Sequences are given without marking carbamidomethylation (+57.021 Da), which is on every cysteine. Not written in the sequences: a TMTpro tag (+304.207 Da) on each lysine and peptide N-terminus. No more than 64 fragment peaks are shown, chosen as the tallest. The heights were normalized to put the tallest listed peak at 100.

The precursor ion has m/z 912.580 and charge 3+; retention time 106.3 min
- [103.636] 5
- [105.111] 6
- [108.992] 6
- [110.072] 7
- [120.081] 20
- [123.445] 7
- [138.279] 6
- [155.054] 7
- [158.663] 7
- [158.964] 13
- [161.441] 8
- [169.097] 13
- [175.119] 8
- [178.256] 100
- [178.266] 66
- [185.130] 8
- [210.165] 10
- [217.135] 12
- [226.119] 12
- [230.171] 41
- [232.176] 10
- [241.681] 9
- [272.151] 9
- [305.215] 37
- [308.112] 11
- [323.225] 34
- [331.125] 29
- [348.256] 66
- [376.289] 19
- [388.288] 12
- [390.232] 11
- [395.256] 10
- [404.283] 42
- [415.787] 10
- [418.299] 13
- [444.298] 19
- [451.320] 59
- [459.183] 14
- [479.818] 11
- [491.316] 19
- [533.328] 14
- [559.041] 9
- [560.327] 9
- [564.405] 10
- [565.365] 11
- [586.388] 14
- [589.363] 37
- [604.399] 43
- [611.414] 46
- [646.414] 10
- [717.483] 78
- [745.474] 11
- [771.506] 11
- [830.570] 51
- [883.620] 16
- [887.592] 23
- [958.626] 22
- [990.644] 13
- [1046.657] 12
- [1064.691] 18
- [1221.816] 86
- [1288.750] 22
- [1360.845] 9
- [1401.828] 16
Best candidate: VSILIGASQDLIPQLKK
How sure: 99%
Modifications: only the fixed ones
Chemical formula: C107[13C]21H222N24[15N]6O33
Calculated mass: 2734.7142 Da
Bonds covered: 12 of 16
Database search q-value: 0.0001
From protein: Catechol O-methyltransferase (Comt, O88587)
Position in protein: 155-171
Organism: Mus musculus
Observed mass: 2734.718 Da
Order not fixed by the main ion series: S8-D10, P13-L15
Peak assignments:
305.215: cleaved tag
331.125: internal SQD
376.289: a1
404.283: b1
451.320: y1
491.316: b2
586.388: b3-H2O
604.399: b3
611.414: y5^2
717.483: b4
771.506: internal PQLK
830.570: b5
883.620: y2
887.592: b6
958.626: b7
1221.816: y5
1288.750: b10
1401.828: b11

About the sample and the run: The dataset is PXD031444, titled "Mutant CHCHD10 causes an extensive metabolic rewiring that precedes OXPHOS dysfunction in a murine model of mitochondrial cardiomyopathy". The origin of the sample is Mus musculus. Sample details: material: heart. Protease used: trypsin. Instrument: Orbitrap Fusion Lumos (fragmentation by HCD).